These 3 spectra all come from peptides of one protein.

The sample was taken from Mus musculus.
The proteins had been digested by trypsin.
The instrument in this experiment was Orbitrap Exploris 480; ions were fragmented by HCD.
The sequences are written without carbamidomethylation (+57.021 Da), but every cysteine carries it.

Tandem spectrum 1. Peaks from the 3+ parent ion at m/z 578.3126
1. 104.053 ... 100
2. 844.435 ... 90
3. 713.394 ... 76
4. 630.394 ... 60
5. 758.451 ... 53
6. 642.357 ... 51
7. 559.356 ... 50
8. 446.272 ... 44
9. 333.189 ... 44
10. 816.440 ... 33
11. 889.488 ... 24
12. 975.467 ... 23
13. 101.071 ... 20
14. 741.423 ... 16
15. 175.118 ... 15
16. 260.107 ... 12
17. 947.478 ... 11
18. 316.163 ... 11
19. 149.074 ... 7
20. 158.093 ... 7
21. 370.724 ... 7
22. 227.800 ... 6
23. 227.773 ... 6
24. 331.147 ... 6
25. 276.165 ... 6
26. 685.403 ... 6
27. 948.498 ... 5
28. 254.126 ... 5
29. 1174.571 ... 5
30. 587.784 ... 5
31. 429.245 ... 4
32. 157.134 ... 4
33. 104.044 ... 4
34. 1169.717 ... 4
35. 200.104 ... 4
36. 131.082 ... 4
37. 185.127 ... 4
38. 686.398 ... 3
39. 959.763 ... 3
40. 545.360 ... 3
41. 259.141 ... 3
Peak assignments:
175.118 y1
276.165 y2
333.189 y3
446.272 y4
559.356 y5
630.394 y6
758.451 y7
889.488 y8
642.357 b6
713.394 b7
844.435 b8
975.467 b9
1174.571 b11
587.784 b11^2
158.093 y1-NH3
259.141 y2-NH3
316.163 y3-NH3
429.245 y4-NH3
741.423 y7-NH3
370.724 y7-H2O^2
685.403 a7
816.440 a8
947.478 a9
157.134 internal-AL-CO
185.127 internal-AL
200.104 internal-QA
260.107 internal-MQ
101.071 immonium Q
104.053 immonium M
Proposed peptides:
- VRISADAMMQALLGTR	firm

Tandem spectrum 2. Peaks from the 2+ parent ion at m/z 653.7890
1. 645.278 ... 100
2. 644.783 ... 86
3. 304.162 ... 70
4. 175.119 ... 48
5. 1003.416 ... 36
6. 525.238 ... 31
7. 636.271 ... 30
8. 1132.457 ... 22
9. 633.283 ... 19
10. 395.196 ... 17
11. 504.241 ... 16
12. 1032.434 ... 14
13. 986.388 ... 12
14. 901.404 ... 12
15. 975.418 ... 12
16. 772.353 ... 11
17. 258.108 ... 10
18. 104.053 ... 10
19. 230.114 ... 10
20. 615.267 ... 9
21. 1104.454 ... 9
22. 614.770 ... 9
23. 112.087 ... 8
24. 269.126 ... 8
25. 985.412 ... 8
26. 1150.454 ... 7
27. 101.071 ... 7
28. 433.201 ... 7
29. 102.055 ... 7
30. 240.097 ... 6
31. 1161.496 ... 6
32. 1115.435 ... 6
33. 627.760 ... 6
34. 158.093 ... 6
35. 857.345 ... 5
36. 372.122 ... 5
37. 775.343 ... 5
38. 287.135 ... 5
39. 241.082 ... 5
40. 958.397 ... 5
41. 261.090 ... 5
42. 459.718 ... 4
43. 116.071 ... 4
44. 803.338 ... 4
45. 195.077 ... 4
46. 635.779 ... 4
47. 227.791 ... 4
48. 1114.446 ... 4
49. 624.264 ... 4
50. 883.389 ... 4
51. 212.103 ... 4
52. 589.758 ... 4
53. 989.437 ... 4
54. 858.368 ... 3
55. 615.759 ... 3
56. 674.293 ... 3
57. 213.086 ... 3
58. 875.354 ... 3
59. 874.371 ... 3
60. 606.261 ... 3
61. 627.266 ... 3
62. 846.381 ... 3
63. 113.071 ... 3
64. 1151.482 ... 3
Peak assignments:
175.119 y1
304.162 y2
433.201 y3
504.241 y4
633.283 y5
395.196 y6^2
459.718 y7^2
525.238 y8^2
589.758 y9^2
258.108 b2
674.293 b5
803.338 b6
874.371 b7
1003.416 b8
1132.457 b9
158.093 y1-NH3
287.135 y2-NH3
772.353 y6-NH3
901.404 y7-NH3
1032.434 y8-NH3
240.097 b2-H2O
241.082 b2-NH3
372.122 b3-NH3
857.345 b7-NH3
985.412 b8-H2O
986.388 b8-NH3
1114.446 b9-H2O
1115.435 b9-NH3
101.071 a1
230.114 a2
775.343 a6
846.381 a7
975.418 a8
644.783 prec-H2O^2
645.278 prec-NH3^2
261.090 internal-EM
102.055 immonium E
104.053 immonium M
112.087 immonium R-NH3
Proposed peptides:
- QEMEREAEER	firm

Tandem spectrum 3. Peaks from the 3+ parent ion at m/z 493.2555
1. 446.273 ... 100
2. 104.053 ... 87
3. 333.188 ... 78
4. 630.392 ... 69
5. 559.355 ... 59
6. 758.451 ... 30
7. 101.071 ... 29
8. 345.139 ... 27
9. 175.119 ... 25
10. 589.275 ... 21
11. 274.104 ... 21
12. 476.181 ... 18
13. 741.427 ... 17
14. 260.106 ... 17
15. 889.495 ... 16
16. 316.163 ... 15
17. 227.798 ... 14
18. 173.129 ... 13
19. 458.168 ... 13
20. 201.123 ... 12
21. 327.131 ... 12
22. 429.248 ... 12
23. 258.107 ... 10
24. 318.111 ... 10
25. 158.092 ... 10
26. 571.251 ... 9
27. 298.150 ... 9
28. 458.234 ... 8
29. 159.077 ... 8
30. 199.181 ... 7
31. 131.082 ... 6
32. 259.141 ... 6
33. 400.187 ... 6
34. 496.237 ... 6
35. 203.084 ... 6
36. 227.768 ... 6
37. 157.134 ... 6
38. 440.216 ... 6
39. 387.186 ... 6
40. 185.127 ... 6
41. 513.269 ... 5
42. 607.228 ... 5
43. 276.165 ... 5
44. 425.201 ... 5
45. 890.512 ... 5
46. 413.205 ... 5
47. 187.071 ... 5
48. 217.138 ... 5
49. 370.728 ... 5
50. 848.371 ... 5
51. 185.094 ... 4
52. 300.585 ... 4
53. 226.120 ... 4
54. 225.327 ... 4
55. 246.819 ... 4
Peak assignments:
175.119 y1
276.165 y2
333.188 y3
446.273 y4
559.355 y5
630.392 y6
758.451 y7
889.495 y8
201.123 b2
387.186 b4
848.371 b8
158.092 y1-NH3
259.141 y2-NH3
316.163 y3-NH3
429.248 y4-NH3
741.427 y7-NH3
370.728 y7-H2O^2
440.216 b5-H2O
571.251 b6-H2O
173.129 a2
131.082 internal-SA-CO
157.134 internal-AL-CO
159.077 internal-SA
185.127 internal-AL
187.071 internal-AD
203.084 internal-AM
258.107 internal-ADA
260.106 internal-MQ
274.104 internal-SAD
318.111 internal-DAM
345.139 internal-SADA
101.071 immonium Q
104.053 immonium M
Proposed peptides:
- ISADAMMQALLGTR	firm

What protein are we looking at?
Troponin I, cardiac muscle (Tnni3, P48787).

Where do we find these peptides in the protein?
QEMEREAEER (60-69), VRISADAMMQALLGTR (148-163), ISADAMMQALLGTR (150-163).

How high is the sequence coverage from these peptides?
Sequence coverage: 26/211 residues, 12%.